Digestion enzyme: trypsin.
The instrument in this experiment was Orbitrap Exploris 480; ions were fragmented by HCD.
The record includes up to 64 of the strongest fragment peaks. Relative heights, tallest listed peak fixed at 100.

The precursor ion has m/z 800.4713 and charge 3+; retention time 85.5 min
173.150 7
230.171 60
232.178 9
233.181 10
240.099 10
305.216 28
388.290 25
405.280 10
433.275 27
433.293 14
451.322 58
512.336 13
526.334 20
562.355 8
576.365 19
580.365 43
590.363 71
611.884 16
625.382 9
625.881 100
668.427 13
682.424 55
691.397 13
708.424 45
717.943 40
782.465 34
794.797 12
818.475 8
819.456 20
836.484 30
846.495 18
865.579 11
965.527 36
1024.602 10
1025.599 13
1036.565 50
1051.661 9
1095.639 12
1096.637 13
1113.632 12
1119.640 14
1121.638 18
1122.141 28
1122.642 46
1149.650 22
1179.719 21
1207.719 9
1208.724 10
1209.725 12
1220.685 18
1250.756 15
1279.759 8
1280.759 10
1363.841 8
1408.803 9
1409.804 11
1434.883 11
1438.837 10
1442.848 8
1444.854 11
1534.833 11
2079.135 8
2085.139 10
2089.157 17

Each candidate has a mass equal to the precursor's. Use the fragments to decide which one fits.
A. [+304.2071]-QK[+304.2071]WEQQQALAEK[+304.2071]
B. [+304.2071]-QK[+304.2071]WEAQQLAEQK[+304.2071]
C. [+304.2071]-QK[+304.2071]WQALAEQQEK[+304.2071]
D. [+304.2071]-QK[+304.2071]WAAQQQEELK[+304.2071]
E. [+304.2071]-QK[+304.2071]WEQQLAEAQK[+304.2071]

Pick C, [+304.2071]-QK[+304.2071]WQALAEQQEK[+304.2071].

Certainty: 99%
Identified fragments:
625.881	b(5)²⁺
590.363	b(4)²⁺
451.322	y(1)
682.424	b(6)²⁺
1036.565	y(6)
708.424	y(3)
580.365	y(2)
717.943	b(7)²⁺
965.527	y(5)
782.465	b(8)²⁺
836.484	y(4)
305.216	tag ion
433.275	b(1)
1149.650	y(7)
1179.719	b(4)
526.334	b(3)²⁺
819.456	y(4)-NH3
846.495	b(9)²⁺
1220.685	y(8)
1250.756	b(5)
433.293	b(2)²⁺
691.397	y(3)-NH3
794.797	precursor-NH3³⁺
1434.883	b(7)
865.579	b(2)
1534.833	y(10)
405.280	a(1)
1051.661	b(3)
1363.841	b(6)
818.475	y(4)-H2O
562.355	y(2)-H2O